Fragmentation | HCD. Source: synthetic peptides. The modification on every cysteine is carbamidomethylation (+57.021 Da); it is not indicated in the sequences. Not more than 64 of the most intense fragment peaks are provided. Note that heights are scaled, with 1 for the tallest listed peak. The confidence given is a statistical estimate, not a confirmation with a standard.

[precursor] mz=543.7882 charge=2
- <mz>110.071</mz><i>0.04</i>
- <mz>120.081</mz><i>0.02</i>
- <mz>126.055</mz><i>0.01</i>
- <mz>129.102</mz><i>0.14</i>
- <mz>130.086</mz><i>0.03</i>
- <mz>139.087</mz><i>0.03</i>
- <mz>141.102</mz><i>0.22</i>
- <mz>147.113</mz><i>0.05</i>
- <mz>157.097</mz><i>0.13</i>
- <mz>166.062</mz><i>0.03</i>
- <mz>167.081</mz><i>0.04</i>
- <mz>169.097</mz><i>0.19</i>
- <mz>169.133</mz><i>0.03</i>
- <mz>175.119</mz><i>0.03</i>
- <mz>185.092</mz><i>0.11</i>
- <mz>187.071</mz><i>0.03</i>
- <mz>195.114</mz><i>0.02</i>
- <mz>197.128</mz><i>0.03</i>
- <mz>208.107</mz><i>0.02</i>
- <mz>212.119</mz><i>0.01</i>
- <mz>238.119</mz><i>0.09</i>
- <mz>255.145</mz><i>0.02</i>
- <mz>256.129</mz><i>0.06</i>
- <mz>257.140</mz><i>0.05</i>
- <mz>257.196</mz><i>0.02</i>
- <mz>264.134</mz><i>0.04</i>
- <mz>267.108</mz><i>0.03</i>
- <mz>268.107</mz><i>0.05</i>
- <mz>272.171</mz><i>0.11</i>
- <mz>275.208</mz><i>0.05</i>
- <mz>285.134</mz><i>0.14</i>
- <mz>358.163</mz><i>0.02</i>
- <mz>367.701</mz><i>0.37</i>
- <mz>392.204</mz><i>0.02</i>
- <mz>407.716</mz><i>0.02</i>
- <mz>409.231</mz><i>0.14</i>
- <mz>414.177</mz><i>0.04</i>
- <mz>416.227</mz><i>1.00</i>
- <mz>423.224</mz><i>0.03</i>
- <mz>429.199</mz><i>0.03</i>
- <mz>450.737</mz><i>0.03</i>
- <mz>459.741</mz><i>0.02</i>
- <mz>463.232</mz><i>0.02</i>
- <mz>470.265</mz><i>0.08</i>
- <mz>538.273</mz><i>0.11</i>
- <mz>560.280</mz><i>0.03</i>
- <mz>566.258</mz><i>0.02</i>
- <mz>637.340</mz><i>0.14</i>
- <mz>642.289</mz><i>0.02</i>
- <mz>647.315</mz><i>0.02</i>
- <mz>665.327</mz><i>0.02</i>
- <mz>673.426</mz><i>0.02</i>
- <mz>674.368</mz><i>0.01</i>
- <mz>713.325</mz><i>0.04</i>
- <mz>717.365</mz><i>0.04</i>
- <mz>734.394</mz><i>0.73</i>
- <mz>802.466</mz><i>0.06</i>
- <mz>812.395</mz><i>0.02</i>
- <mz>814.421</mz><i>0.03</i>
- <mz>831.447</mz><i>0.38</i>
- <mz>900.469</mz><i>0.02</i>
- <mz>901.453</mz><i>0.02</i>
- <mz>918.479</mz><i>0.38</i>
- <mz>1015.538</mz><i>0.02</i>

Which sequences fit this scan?
APSPPVEHPR
P(correct): 99%
Other possibilities: nothing close

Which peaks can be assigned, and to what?
110.071,immonium H
141.102,a2
157.097,int PS-CO
167.081,int PS-H2O
169.097,b2
169.133,int PV-CO
175.119,y1
185.092,int PS
195.114,int PP
197.128,int PV
238.119,b3-H2O
255.145,y2-NH3
256.129,b3
267.108,int EH
272.171,y2
367.701,y6 2+
392.204,y3-NH3
407.716,y7-NH3 2+
409.231,y3
416.227,y7 2+
423.224,int PPVE
450.737,y8-H2O 2+
459.741,y8 2+
463.232,int PVEH
538.273,y4
560.280,int PPVEH
637.340,y5
717.365,y6-NH3
734.394,y6
814.421,y7-NH3
831.447,y7
900.469,y8-H2O
901.453,y8-NH3
918.479,y8
1015.538,y9

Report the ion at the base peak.
m/z 416.227: y7 2+, the last 7 residues (PPVEHPR), charge 2+.

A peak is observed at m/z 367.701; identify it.
The peak at m/z 367.701 comes from y6 2+, that is, the last 6 residues (PVEHPR), charge 2+.

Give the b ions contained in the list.
b2 and b3.

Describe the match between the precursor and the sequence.
Using the theoretical m/z of 543.7882, one obtains an error of +0.1 ppm.